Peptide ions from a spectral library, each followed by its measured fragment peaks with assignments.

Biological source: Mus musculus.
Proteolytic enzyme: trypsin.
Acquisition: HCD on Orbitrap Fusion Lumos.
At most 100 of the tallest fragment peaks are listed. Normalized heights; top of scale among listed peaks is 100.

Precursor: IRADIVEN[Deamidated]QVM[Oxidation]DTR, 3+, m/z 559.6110
1) 147.1119;3
2) 157.1326;3
3) 165.1013;10
4) 175.1180;7 [y1]
5) 181.0598;2
6) 183.1117;2
7) 185.1275;5
8) 187.1431;12
9) 193.0961;13
10) 199.0702;2 [internal DT-18]
11) 201.1221;3
12) 211.0890;2
13) 215.1379;4
14) 217.0806;2 [internal DT]
15) 218.1489;3
16) 226.0810;3
17) 227.0649;5
18) 228.1152;6
19) 234.1437;2
20) 237.6176;2
21) 239.0837;5
22) 244.0916;18 [internal N[Deamidated]Q]
23) 244.1643;3
24) 249.1585;2
25) 253.1645;2 [b2-17]
26) 256.1101;15
27) 256.1642;5
28) 257.0941;2
29) 271.1749;4
30) 276.1653;50 [y2]
31) 284.1050;22
32) 287.1519;3 [y5-64^2]
33) 298.1381;2
34) 317.2171;3
35) 319.1509;5 [y5^2]
36) 320.7093;4
37) 342.6677;3
38) 355.1229;10 [internal EN[Deamidated]Q-18]
39) 373.1339;2 [internal EN[Deamidated]Q]
40) 374.1732;4
41) 383.1751;2
42) 391.1599;3
43) 391.1920;11 [y3]
44) 400.1810;3
45) 409.1699;4
46) 418.2386;2
47) 426.1962;2
48) 432.1795;2 [y7-17^2]
49) 445.2747;6
50) 456.2543;65 [b4]
51) 474.2286;14 [y4-64]
52) 499.2489;5
53) 500.2805;2
54) 538.2267;32 [y4]
55) 541.3435;4 [a5]
56) 547.2831;3
57) 548.2118;3
58) 568.3540;2
59) 569.3381;100 [b5]
60) 573.2964;30 [y5-64]
61) 598.3173;2
62) 617.3225;13
63) 637.2944;42 [y5]
64) 639.2921;2
65) 640.4109;14 [a6]
66) 668.4058;68 [b6]
67) 675.3266;2
68) 676.3248;3
69) 677.3264;3
70) 684.3295;6
71) 698.3780;3
72) 701.3539;8 [y6-64]
73) 716.3900;16
74) 732.3492;5
75) 747.3575;6
76) 748.3608;8
77) 765.3524;11 [y6]
78) 769.4528;11 [a7]
79) 797.4472;40 [b7]
80) 798.3720;2
81) 799.3577;4
82) 804.3692;5
83) 815.4578;50
84) 816.3795;20 [y7-64]
85) 831.4145;3
86) 861.4454;3
87) 863.3547;4 [y7-17]
88) 880.3783;23 [y7]
89) 903.4370;11
90) 910.3869;2
91) 912.4738;16 [b8]
92) 927.4141;6
93) 932.4808;6
94) 945.4222;16 [y8-64]
95) 974.3880;2
96) 991.4099;5 [y8-18]
97) 1003.5193;2
98) 1009.4199;17 [y8]
99) 1022.5211;4 [b9-18]
100) 1040.5306;18 [b9]
Certainty: 99%

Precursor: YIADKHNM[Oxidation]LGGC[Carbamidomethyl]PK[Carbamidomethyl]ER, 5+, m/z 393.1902
1) 157.1325;5 [internal IA-28]
2) 162.7065;2
3) 169.0962;4
4) 169.1322;4
5) 175.1178;25 [y1]
6) 183.1115;2
7) 185.1278;4 [internal IA]
8) 186.1224;3
9) 196.0224;2
10) 198.0859;4
11) 209.0905;2
12) 214.0027;2
13) 226.1173;6
14) 226.1537;5
15) 231.1227;15
16) 233.1290;3
17) 234.1437;9
18) 244.1279;3 [internal DK]
19) 244.1642;19
20) 245.1234;2
21) 249.1584;25 [a2]
22) 252.1075;9 [internal HN]
23) 262.0840;3 [internal NM[Oxidation]]
24) 262.1500;9
25) 262.2159;2
26) 269.1270;11
27) 271.1562;12
28) 274.1877;2
29) 275.0795;6 [internal GGC[Carbamidomethyl]]
30) 277.1532;3 [b2]
31) 283.1753;6 [internal PK[Carbamidomethyl]]
32) 287.1335;2 [y2-17]
33) 289.6363;5
34) 293.6675;26 [y4^2]
35) 297.1516;2
36) 304.1598;17 [y2]
37) 310.2934;2
38) 317.6673;2
39) 323.1356;3
40) 325.1544;7
41) 335.1802;3
42) 335.2004;3
43) 343.1589;4
44) 353.1657;2
45) 359.1861;5
46) 363.1746;4
47) 364.6750;2 [y5-18^2]
48) 365.1705;3 [y5-17^2]
49) 367.6989;7
50) 373.6824;9 [y5^2]
51) 378.7270;3
52) 381.6960;5
53) 382.1771;2
54) 382.2120;5
55) 398.1996;3
56) 399.6974;5
57) 402.1949;3 [y6^2]
58) 403.2299;3
59) 408.1931;6
60) 418.2385;7
61) 428.2107;3
62) 430.7041;8 [y7^2]
63) 434.2124;8
64) 444.2538;5
65) 461.2158;2
66) 472.2501;3 [y3-17]
67) 489.2756;13 [y3]
68) 500.2823;3
69) 504.7309;2
70) 518.2344;3
71) 528.7641;3
72) 529.3068;7
73) 531.7559;3
74) 539.2847;3
75) 541.3075;13
76) 541.9340;2
77) 566.2662;4
78) 569.3019;8 [y4-17]
79) 578.2663;4
80) 584.2676;5
81) 586.3280;100 [y4]
82) 649.3027;5
83) 654.3132;3
84) 674.5670;3
85) 685.3782;3
86) 713.2963;3
87) 746.3564;8 [y5]
88) 803.3794;13 [y6]
89) 804.7497;2
90) 805.3928;4
91) 815.3798;5
92) 826.3729;2
93) 860.4000;32 [y7]
94) 973.4833;3 [y8]
95) 1057.5176;2
96) 1076.1049;3
Certainty: 85%

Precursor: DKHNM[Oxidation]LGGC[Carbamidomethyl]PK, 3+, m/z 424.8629
1) 115.0488;3 [internal GG]
2) 115.2137;4
3) 118.6385;5
4) 129.1012;24 [y1-18]
5) 130.0855;5 [y1-17]
6) 133.0419;8 [Imm-C(cam)]
7) 147.1117;14 [y1]
8) 169.4014;5
9) 201.7027;5
10) 209.1957;6
11) 218.0210;6
12) 226.1174;7 [b2-18]
13) 226.1535;17 [y2-18]
14) 231.1224;23
15) 232.1227;9
16) 234.1199;9
17) 234.7657;5
18) 244.1270;7 [b2]
19) 244.1640;100 [y2]
20) 246.6512;5
21) 248.1171;5 [b4^2]
22) 252.1073;9 [internal HN]
23) 262.6333;5
24) 267.1232;7
25) 275.0798;7 [internal GGC[Carbamidomethyl]]
26) 275.6387;12
27) 281.1232;10
28) 289.6356;25
29) 323.6673;24
30) 340.8861;5
31) 346.1775;12
32) 363.1749;19 [b3-18]
33) 377.1272;7
34) 397.6758;10
35) 404.1932;14 [y3]
36) 438.9724;6
37) 444.2113;7
38) 461.2155;13 [y4]
39) 469.2125;8
40) 483.2320;8
41) 495.2274;13 [b4]
42) 518.2360;84 [y5]
43) 578.2635;12 [b5-64]
44) 631.3187;25 [y6]
45) 1226.8563;6
Certainty: 99%

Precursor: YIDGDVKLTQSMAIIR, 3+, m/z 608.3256
1) 147.1113;4
2) 149.8217;4
3) 158.0955;4
4) 174.3035;4
5) 175.1176;12 [y1]
6) 183.1476;11
7) 203.3362;4
8) 211.1423;6
9) 215.1372;4 [internal LT]
10) 228.1691;7 [internal VK]
11) 229.1157;4 [internal ID]
12) 249.1581;100 [a2]
13) 277.1532;9 [b2]
14) 283.6913;4
15) 284.5119;5
16) 287.0157;5
17) 288.0804;29 [internal DGD]
18) 288.2005;6 [y2]
19) 294.1791;6
20) 324.2269;6
21) 345.8036;4
22) 359.1547;11
23) 387.1487;7 [internal DGDV]
24) 401.2836;7 [y3]
25) 404.2214;6
26) 404.2483;7
27) 470.2682;6
28) 472.3217;9 [y4]
29) 513.3004;8
30) 517.3055;9
31) 580.8408;19 [y10^2]
32) 603.3615;8 [y5]
33) 610.3138;9
34) 628.3257;14
35) 630.3722;9 [y11^2]
36) 630.8770;10 [y11^2 isotope]
37) 690.3916;24 [y6]
38) 716.3939;8 [y13^2]
39) 724.7169;5
40) 731.3265;6
41) 764.9062;8 [y14-18^2]
42) 765.4005;9 [y14-17^2]
43) 773.9109;37 [y14^2]
44) 818.4501;16 [y7]
45) 830.9532;10
46) 840.5476;11
47) 846.8947;5
48) 919.4957;73 [y8]
49) 974.4294;5
50) 1012.4921;5
51) 1032.5784;52 [y9]
52) 1160.6704;18 [y10]
53) 1231.6914;5
Certainty: 99%